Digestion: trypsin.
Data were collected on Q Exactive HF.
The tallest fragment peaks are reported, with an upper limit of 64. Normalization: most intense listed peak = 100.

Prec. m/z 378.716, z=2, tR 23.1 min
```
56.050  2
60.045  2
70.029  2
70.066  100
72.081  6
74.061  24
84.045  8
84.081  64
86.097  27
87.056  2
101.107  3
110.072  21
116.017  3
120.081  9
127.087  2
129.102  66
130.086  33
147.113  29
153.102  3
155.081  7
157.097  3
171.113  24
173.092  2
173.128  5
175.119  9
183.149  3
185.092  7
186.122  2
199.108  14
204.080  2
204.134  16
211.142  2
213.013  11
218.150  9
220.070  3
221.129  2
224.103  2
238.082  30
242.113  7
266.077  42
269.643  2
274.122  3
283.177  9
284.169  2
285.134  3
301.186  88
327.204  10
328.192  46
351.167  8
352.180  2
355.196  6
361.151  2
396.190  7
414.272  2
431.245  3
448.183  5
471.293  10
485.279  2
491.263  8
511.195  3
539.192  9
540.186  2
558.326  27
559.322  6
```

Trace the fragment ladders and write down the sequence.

The precursor ion (m/z 378.716, charge 2+) has a neutral mass of 755.417 Da.

The y-ion series, read from the C-terminus, with a start of 19.018 (water plus a proton):
y1 147.113: +128.095 = K
y2 204.134: +57.021 = G
y3 301.186: +97.052 = P
y4 414.272: +113.086 = L/I
y5 471.293: +57.021 = G
y6 558.326: +87.033 = S
Beyond the last y ion, up to the whole peptide (MH+): 198.10 = tentatively P + T, order unknown

That gives [198.10]SGLPGK; these steps do not settle the rest. Leu and Ile weigh the same, so both are written L.

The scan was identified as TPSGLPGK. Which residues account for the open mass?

The gap of 198.10 is TP, calculated 198.100.
The whole peptide comes to 755.418 Da, against 755.417 measured.

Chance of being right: 99%
Peak assignments:
60.05  immonium S
70.07  immonium P
74.06  a1
84.08  immonium K-NH3
86.10  immonium L/I
101.11  immonium K
127.09  int. PG-CO
129.10  y1-H2O
130.09  y1-NH3
147.11  y1
155.08  int. PG
157.10  int. PS-CO
171.11  a2
183.15  int. LP-CO
185.09  int. PS
186.12  y2-H2O
199.11  b2
204.13  y2
211.14  int. LP
224.10  int. PSG-H2O
242.11  int. PSG
283.18  y3-H2O
301.19  y3
328.19  y7++
355.20  int. PSGL
414.27  y4
471.29  y5
558.33  y6